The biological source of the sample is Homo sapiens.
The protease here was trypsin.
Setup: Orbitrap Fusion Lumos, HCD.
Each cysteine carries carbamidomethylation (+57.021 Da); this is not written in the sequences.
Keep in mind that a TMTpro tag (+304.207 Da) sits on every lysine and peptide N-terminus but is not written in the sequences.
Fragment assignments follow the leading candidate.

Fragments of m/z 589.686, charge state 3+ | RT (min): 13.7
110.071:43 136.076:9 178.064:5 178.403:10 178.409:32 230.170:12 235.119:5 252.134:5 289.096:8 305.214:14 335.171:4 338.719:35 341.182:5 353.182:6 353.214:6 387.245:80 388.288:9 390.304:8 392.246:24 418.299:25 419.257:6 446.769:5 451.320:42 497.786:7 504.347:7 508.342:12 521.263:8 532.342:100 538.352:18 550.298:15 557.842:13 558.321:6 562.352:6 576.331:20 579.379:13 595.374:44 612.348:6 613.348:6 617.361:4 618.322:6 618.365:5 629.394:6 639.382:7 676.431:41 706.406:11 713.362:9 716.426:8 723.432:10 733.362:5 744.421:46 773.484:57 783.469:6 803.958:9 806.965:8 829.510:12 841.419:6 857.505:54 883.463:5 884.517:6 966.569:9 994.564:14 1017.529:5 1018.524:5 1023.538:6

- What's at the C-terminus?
  That is lysine (K).

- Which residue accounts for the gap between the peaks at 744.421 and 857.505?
  Here the gap is 113.084, a match for leucine or isoleucine (L/I) with its residue mass of 113.084.

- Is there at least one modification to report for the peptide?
  No, there is none to report.

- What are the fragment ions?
    110.071 imm H
  235.119 internal HP
  305.214 intact tag
  338.719 y(3)²⁺
  353.182 internal PSPA
  387.245 y(4)²⁺
  392.246 b(1)
  451.320 y(1)
  497.786 b(7)²⁺
  558.321 b(3)-H2O
  562.352 y(2)-NH3
  576.331 b(3)
  579.379 y(2)
  613.348 internal PALHPP
  676.431 y(3)
  716.426 a(5)
  744.421 b(5)
  773.484 y(4)
  829.510 a(6)
  857.505 b(6)
  966.569 a(7)
  994.564 b(7)

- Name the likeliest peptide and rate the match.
  1. SPSPALHPPQK	99%
Likely also present: INPPGTCQGSK/3 at m/z 589.66, with b(2) 532.342, y(2) 538.352, y(3) 595.374, b(3) 629.394, y(4) 723.432, b(5) 783.469, y(5) 883.463, b(6) 884.517